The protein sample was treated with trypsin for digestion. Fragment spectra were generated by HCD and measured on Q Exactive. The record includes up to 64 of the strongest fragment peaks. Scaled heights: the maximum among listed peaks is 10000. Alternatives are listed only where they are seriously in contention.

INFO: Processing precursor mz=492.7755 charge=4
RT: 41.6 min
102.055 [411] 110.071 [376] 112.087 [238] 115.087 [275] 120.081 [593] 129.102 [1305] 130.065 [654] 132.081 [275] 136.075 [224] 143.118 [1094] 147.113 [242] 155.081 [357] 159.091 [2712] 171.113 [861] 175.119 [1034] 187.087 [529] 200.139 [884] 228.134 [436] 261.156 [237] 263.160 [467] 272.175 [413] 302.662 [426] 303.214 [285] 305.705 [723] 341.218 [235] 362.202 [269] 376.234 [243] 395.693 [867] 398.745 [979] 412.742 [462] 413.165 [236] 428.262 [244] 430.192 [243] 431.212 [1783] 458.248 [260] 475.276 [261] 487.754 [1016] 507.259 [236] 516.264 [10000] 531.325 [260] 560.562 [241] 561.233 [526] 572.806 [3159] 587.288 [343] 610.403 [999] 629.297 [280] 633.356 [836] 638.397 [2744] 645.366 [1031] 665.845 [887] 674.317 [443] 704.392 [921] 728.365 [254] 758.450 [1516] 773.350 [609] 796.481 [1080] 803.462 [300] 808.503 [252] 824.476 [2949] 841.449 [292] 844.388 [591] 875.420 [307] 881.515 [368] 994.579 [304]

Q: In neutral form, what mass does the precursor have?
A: The expression (m/z − 1.00728) × 4 evaluates to 1967.073 Da.

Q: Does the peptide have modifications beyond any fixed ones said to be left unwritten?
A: No modifications to list.

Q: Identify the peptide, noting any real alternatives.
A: {"GLRTPLWIGLAGEEGSRR": "high, 99%"}

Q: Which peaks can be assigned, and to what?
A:
* 102.055 = immonium E
* 112.087 = immonium R-17
* 143.118 = a2
* 159.091 = immonium W
* 171.113 = b2
* 175.119 = y1
* 263.160 = b5^2+
* 302.662 = y5^2+
* 395.693 = y7^2+
* 412.742 = b7^2+
* 428.262 = b4
* 431.212 = y8^2+
* 458.248 = y4-17
* 475.276 = y4
* 487.754 = y9^2+
* 507.259 = y10-18^2+
* 516.264 = y10^2+
* 572.806 = y11^2+
* 587.288 = y5-17
* 610.403 = a6
* 638.397 = b6
* 665.845 = y12^2+
* 773.350 = y7-17
* 796.481 = a7
* 824.476 = b7
* 844.388 = y8-17
* 994.579 = b9
Probably co-isolated: QSDVMIVAGTLTNK, 3+, precursor 492.93. Ions: y1 147.113, y2 261.156, y3 362.202, b4 430.192, b5 561.233, y6 633.356, b6 674.317, y7 704.392, y8 803.462